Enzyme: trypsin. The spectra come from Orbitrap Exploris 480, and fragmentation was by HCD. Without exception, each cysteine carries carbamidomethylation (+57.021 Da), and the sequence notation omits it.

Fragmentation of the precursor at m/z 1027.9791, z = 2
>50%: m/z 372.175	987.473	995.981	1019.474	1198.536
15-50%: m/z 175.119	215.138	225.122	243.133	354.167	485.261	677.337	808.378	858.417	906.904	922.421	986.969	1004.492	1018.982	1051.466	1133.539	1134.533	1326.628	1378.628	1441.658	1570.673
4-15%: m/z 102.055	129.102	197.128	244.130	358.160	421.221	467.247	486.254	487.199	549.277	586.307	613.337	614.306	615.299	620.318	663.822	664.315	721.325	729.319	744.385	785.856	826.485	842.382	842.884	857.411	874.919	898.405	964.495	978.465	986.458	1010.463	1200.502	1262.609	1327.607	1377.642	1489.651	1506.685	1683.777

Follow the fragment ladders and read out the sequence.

Precursor m/z = 1027.9791, charge = 2+, neutral mass = 2053.944 Da.

The y ladder begins at 19.018 (water plus a proton) and is read from the C-terminus:
y1 175.119: +156.101 = R
y3 421.221: +246.102 = possibly M(+15.99) + V
y4 549.277: +128.056 = Q
y5 620.318: +71.041 = A
y6 677.337: +57.019 = G
y7 808.378: +131.041 = M
y8 922.421: +114.043 = N
y9 1051.466: +129.045 = E
y10 1198.536: +147.070 = F
y11 1326.628: +128.092 = K
y12 1441.658: +115.030 = D
y14 1683.777: +242.119 = possibly E + L/I, or K + N, or N + Q
Delta (MH+ - last y): 371.17 = a stretch of undetermined residues

b series, read from the N-terminus, beginning at a proton (1.007):
b2 243.133: +242.126 = possibly E + L/I, or K + N
b3 372.175: +129.042 = E
b4 485.261: +113.086 = L/I
b5 614.306: +129.045 = E
b6 729.319: +115.013 = D
b7 857.411: +128.092 = K
b8 1004.492: +147.081 = F
b9 1133.539: +129.047 = E
b11 1378.628: +245.089 = possibly M + N
b(n) 1506.685: +128.057 = possibly Q, or A + G

These singly charged ions give only part of the sequence: {242.126}ELEDKFENMGAQ{246.102}R. L stands for leucine or isoleucine, which have the same mass.

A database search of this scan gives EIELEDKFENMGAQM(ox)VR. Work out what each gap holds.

EI accounts for the 242.126 gap (calc. 242.127).
M(ox)V accounts for the 246.102 gap (calc. 246.104).
The whole peptide comes to 2053.945 Da, against 2053.944 measured.

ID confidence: secure, 99%
Peak assignments: 175.12 [y1], 421.22 [y3], 549.28 [y4], 620.32 [y5], 677.34 [y6], 808.38 [y7], 922.42 [y8], 1051.47 [y9], 1198.54 [y10], 1326.63 [y11], 663.82 [y11^2+], 1441.66 [y12], 721.33 [y12^2+], 1570.67 [y13], 785.86 [y13^2+], 1683.78 [y14], 842.38 [y14^2+], 906.90 [y15^2+], 243.13 [b2], 372.18 [b3], 485.26 [b4], 614.31 [b5], 729.32 [b6], 857.41 [b7], 1004.49 [b8], 1133.54 [b9], 1378.63 [b11], 1506.69 [b13], 613.34 [y6-CH4SO], 744.39 [y7-CH4SO], 1134.53 [y10-CH4SO], 874.92 [y15-CH4SO^2+], 898.41 [y15-NH3^2+], 225.12 [b2-H2O], 354.17 [b3-H2O], 467.25 [b4-H2O], 987.47 [b8-NH3], 615.30 [b10-H2O^2+], 1489.65 [b13-NH3], 102.06 [a1], 215.14 [a2], 586.31 [a5], 995.98 [prec-CH4SO^2+], 1018.98 [prec-H2O^2+], 1019.47 [prec-NH3^2+], 244.13 [internal DK], 358.16 [internal LED], 486.25 [internal LEDK], 487.20 [internal ELED], 842.88 [y14^2+ M+1]